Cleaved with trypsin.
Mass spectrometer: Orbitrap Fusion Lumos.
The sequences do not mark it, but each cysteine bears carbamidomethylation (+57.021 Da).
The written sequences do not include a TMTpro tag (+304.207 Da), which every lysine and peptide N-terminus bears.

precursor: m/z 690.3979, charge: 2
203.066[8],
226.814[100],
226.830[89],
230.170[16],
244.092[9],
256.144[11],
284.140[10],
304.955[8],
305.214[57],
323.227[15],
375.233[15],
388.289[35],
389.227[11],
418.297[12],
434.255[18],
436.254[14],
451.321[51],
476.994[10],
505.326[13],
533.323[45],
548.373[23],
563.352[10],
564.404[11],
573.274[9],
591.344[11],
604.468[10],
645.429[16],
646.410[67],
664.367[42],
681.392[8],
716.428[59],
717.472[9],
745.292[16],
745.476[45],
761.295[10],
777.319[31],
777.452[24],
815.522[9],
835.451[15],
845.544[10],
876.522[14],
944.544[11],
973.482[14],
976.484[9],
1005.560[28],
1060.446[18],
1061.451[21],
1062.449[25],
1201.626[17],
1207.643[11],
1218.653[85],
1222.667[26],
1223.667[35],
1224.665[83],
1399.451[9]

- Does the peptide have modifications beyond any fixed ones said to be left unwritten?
  No modification to report.

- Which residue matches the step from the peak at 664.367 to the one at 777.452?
  The gap equals 113.085 and corresponds to leucine or isoleucine (L/I), which has a residue mass of 113.084.

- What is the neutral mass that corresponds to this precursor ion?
  1378.781 Da. Working: subtract the proton mass 1.00728 from the m/z, then multiply by 2.

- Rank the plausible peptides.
  MLDIVELSR, probability 0.98

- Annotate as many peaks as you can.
  305.21 whole tag | 375.23 y3 | 436.25 b1 | 664.37 b3 | 681.39 parent-18^2 | 716.43 y6 | 777.45 b4 | 876.52 b5 | 944.54 y8 | 1005.56 b6

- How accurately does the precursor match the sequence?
  theoretical_mz=690.3980; error=-0.2 ppm.

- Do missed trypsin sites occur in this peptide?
  Count: 0.

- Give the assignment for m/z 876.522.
  Peak m/z 876.522 -> b5: the first 5 residues (MLDIV), charge 1+.

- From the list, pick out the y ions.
  y3, y6 and y8.